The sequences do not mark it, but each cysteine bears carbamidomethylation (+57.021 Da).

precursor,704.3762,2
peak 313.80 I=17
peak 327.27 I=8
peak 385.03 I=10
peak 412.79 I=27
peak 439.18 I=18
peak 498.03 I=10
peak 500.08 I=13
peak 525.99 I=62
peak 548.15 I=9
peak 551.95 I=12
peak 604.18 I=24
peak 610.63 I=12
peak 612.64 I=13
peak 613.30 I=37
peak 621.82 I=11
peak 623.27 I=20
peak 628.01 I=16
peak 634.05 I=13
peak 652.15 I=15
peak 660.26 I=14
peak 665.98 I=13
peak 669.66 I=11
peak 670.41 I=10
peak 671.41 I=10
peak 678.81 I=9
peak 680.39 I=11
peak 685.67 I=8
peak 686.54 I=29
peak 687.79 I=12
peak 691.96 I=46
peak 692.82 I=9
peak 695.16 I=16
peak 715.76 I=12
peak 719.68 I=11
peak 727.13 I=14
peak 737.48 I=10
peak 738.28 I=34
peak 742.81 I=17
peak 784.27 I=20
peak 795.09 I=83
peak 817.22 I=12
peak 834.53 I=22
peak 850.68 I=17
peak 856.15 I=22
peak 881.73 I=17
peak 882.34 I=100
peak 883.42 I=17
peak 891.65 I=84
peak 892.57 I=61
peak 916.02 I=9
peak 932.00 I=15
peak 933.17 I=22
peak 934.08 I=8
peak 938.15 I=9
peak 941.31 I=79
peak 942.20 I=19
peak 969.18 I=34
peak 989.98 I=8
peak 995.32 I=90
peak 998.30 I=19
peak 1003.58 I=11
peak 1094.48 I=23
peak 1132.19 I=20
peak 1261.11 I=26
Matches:
#1 AEIVLSGGEIYEK (prob. 99%)
Molecular formula: C63H102N14O22
Monoisotopic mass: 1406.7293 Da
Matched intensity: 44%
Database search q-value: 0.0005
Measured neutral mass: 1406.738 Da
What each peak is:
- 313.80: b3
- 385.03: a4
- 439.18: y3
- 498.03: a5 or y9^2
- 525.99: b5
- 551.95: y4
- 604.18: y11^2
- 613.30: b6
- 652.15: b7-H2O
- 695.16: p-H2O^2
- 727.13: b8
- 738.28: y6
- 795.09: y7
- 856.15: b9
- 882.34: y8
- 883.42: y8 iso1
- 969.18: b10
- 995.32: y9
- 1094.48: y10
- 1132.19: b11

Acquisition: The sample comes from Trichococcus patagoniensis. Sample details: strain: DSM 18806T; material: cells; treatment: growth at 30 °C; extract: French press lysate, in-gel tryptic digest; fraction: gel slice c. Cleavage enzyme: trypsin. Data were collected with CID fragmentation on LTQ Orbitrap. Expect fragment mass errors of up to 0.5 m/z.